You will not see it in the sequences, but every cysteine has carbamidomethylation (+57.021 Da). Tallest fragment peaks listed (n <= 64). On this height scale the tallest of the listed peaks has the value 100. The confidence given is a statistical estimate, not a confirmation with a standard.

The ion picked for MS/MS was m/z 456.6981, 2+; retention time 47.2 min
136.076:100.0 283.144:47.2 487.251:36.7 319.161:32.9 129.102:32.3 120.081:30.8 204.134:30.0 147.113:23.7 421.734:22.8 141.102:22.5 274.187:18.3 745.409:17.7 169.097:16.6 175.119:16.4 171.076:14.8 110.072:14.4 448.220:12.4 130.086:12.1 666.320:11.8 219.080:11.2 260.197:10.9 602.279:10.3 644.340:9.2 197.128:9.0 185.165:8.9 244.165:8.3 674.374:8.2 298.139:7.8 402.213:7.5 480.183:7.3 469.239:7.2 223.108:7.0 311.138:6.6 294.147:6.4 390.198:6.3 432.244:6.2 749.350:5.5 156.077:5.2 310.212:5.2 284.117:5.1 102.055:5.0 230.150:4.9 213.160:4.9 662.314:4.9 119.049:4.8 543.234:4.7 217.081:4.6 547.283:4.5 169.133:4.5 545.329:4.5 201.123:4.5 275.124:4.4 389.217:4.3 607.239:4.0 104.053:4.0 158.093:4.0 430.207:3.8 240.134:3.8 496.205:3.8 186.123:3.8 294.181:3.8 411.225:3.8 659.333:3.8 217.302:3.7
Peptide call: DMNETFR
Chance of being right: 80%
Alternatives: -
Precursor neutral mass: 911.382 Da
Annotation: y(1) = 175.119; y(5) = 666.320; y(1)-NH3 = 158.093; a(2) = 219.080; E immonium = 102.055; M immonium = 104.053; F immonium = 120.081

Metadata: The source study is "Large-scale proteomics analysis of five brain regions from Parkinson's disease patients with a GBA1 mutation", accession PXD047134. Taxon: Homo sapiens. The sample: material: brain tissue; clinical group: idiopathic Parkinson's disease. The protease used was trypsin. The mass spectrometer used was Q Exactive HF, with HCD as the fragmentation method.